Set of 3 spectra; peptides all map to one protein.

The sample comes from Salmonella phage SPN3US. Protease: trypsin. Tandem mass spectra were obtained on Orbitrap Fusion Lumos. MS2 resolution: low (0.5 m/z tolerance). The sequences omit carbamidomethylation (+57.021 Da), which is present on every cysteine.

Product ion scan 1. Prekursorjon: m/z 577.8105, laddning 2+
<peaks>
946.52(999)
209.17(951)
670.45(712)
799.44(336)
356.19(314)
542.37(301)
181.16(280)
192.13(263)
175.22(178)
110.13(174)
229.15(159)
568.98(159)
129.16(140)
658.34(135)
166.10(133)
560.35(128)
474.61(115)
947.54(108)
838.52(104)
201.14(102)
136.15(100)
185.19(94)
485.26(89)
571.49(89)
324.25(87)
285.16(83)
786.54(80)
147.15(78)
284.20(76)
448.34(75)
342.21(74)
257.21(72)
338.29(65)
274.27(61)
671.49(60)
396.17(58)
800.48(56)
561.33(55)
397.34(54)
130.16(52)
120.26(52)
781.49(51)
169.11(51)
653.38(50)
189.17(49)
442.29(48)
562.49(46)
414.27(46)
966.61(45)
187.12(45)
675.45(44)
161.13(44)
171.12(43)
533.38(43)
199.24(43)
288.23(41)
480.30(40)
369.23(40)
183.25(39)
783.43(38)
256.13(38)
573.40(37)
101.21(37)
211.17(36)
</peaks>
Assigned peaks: 175.22: y1 +R; 274.27: y2 +V; 573.40: y4 +WI; 670.45: y5 +P; 799.44: y6 +E; 946.52: y7 +F; 542.37: y8 2+ +H; 209.17: b2 +AH; 356.19: b3 +F; 485.26: b4 +E; 256.13: y2-H2O; 257.21: y2-NH3; 369.23: y3-H2O; 653.38: y5-NH3; 781.49: y6-H2O; 192.13: b2-NH3; 338.29: b3-H2O; 181.16: a2; 568.98: p-H2O 2+; 110.13: immonium H; 120.26: immonium F; 671.49: y5 iso1; 800.48: y6 iso1; 947.54: y7 iso1
ID: AHFEPWIVR
Reliability: 99%
Close rivals: nothing close

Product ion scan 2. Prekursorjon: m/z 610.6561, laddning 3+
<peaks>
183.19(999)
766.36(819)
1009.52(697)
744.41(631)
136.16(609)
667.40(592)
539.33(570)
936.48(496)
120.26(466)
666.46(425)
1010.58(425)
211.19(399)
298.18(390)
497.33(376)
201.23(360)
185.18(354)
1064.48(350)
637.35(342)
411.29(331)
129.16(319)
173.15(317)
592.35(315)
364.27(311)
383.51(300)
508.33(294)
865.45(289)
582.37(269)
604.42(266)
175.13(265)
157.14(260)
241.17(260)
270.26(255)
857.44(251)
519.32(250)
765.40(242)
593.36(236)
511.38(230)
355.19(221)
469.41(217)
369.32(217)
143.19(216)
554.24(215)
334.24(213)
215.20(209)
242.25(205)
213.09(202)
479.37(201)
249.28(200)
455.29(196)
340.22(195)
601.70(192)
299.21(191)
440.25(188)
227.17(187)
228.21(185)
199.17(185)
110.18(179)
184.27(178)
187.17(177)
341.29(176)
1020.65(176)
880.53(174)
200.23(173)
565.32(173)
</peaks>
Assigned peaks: 175.13: y1 +R; 508.33: y3 +WF; 637.35: y4 +E; 766.36: y5 +E; 865.45: y6 +V; 936.48: y7 +A; 1064.48: y8 +Q; 582.37: y9 2+ +V; 185.18: b2 +PS; 298.18: b3 +I; 411.29: b4 +I; 539.33: b5 +Q; 667.40: b6 +Q; 511.38: a5; 157.14: a2 or y1-H2O; 270.26: a3 or b5 2+; 120.26: immonium F
ID: PSIIQQVQAVEEWFR
Reliability: 99%
Close rivals: nothing close

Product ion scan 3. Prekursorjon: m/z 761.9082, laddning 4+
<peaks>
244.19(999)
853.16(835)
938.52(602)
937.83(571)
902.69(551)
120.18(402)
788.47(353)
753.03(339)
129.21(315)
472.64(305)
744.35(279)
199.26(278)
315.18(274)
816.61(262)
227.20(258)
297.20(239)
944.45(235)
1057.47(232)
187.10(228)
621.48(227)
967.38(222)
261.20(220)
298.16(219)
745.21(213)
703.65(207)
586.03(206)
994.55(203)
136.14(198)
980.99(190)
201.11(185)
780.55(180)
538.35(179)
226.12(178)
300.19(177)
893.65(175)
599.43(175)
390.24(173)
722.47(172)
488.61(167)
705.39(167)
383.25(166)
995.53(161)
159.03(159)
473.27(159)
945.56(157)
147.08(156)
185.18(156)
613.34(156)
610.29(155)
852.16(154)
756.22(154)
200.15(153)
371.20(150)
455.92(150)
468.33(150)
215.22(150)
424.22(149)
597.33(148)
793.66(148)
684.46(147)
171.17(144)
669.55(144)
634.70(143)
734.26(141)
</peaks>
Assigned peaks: 147.08: y1 +K; 244.19: y2 +P; 722.47: y6; 753.03: y13 2+; 788.47: y14 2+ +A; 853.16: y15 2+ +E; 902.69: y16 2+ +V; 937.83: y17 2+ +A; 994.55: y18 2+ +I; 187.10: b2 +EG; 315.18: b3 +Q; 684.46: b6 +LQQ; 944.45: b8 +LM(ox); 1057.47: b9 +L; 129.21: y1-H2O; 226.12: y2-H2O; 227.20: y2-NH3; 159.03: a2; 945.56: b8 iso1
ID: EGQLQQLM(ox)LIAVEAVSVVLREPEHDPK
Reliability: 99%
Close rivals: nothing close

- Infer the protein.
  Uncharacterized protein (SPN3US_0228, G5DEX1).

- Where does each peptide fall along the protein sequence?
  PSIIQQVQAVEEWFR (2-16), EGQLQQLMLIAVEAVSVVLREPEHDPK (96-122), AHFEPWIVR (243-251).

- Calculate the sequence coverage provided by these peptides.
  The covered part amounts to 51 of 289 residues (18%).